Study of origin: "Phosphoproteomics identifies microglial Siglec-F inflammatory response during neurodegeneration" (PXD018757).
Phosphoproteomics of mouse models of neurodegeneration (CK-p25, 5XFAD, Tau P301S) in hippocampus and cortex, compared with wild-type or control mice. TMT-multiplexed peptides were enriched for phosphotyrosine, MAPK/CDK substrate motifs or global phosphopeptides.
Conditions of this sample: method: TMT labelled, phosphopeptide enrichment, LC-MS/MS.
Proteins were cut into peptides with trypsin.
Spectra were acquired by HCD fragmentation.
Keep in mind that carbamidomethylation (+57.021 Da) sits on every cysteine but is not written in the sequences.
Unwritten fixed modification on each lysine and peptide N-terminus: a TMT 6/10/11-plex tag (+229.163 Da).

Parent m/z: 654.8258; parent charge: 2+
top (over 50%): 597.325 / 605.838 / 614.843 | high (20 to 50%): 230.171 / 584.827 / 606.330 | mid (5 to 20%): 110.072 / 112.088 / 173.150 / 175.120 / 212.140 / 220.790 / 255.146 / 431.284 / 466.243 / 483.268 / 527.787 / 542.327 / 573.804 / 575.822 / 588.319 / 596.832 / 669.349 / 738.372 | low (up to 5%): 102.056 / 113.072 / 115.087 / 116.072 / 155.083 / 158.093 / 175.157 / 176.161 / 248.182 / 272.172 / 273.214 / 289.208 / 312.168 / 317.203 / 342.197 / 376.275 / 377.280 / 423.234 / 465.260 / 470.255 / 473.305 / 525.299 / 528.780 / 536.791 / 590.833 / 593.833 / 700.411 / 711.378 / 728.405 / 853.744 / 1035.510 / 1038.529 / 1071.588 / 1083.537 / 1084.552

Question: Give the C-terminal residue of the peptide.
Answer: Arginine, R.

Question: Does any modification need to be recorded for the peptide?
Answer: Yes. Reportable: phosphorylation on S3.

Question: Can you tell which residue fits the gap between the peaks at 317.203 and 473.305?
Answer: The spacing comes out at 156.102. That corresponds to arginine (R), residue mass 156.101.

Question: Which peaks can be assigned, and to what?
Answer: 605.838 [precursor-H3PO4++], 230.171 [intact tag], 483.268 [y(5)+], 669.349 [y(6)+], 112.088 [imm R-NH3], 175.120 [y(1)+], 738.372 [y(7)-H3PO4+], 466.243 [y(5)-NH3+], 542.327 [b(3)-H3PO4+], 255.146 [y(2)-NH3+], 312.168 [y(3)-NH3+], 473.305 [b(2)+], 289.208 [a(1)+], 470.255 [b(7)-H3PO4++], 317.203 [b(1)+], 158.093 [y(1)-NH3+], 728.405 [b(4)-H3PO4+], 272.172 [y(2)+]

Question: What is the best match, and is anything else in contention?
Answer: SRS[Phospho]WPGGPR
Confidence in the match: confident

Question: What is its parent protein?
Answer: Prostate tumor-overexpressed gene 1 protein homolog (Ptov1, Q91VU8), residues 34 to 42.

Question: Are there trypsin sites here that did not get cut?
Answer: The chain stayed uncut after R2, which makes 1.